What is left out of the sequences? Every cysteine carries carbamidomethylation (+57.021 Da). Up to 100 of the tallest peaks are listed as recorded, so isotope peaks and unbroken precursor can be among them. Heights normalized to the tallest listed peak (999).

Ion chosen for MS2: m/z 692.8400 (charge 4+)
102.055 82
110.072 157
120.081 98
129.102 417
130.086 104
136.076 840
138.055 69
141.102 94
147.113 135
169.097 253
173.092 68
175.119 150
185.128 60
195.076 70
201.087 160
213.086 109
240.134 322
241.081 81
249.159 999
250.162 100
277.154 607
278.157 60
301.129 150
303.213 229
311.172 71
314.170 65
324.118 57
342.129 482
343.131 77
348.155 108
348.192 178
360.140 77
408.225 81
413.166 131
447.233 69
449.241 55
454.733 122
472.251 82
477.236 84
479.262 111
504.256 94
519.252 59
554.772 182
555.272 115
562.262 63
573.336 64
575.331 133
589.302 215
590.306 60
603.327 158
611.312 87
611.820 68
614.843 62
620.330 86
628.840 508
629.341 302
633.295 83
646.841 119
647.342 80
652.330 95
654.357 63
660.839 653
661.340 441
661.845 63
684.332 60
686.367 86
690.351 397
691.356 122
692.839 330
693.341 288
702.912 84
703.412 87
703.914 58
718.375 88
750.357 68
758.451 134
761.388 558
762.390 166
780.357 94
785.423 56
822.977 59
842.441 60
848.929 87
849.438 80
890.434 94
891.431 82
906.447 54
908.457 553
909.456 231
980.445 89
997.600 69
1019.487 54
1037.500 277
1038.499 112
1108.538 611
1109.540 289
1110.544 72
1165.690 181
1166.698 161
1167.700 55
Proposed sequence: [+42.0106]-YYKMKGDYHRYLAEFATGNDRK - very likely
Chemical formula: C125H182N34O36S; Calculated mass: 2767.3177 Da; Error: +4.8 ppm; Bond coverage: 9 of 21; Protein: 14-3-3 protein epsilon (YWHAE, P62258); Residues: 121-142; Observed mass: 2767.331 Da
Peak annotations: 102.055 E immonium, 110.072 H immonium, 120.081 F immonium, 129.102 y1-H2O, 130.086 y1-NH3, 136.076 Y immonium, 147.113 y1, 303.213 y2, 314.170 internal LAE, 348.155 internal AEF, 348.192 internal YLA, 454.733 y8^2, 477.236 internal YLAE, 519.252 y9^2, 554.772 y10^2, 555.272 y10^2 isotope, 589.302 y5, 590.306 y5 isotope, 611.312 y11^2, 611.820 y11^2 isotope, 684.332 y12-NH3^2, 690.351 y6, 691.356 y6 isotope, 692.839 parent^4, 761.388 y7, 762.390 y7 isotope, 908.457 y8, 909.456 y8 isotope, 1019.487 y9-H2O, 1037.500 y9, 1038.499 y9 isotope, 1108.538 y10, 1109.540 y10 isotope, 1110.544 y10 2nd isotope

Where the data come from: Sample species: Homo sapiens. Sample details: material: fibroblast cells; treatment: interleukin 1-beta; extract: nuclear protein fraction; method: data-dependent LC-MS/MS, Q Exactive, label-free. Dissociation method: HCD.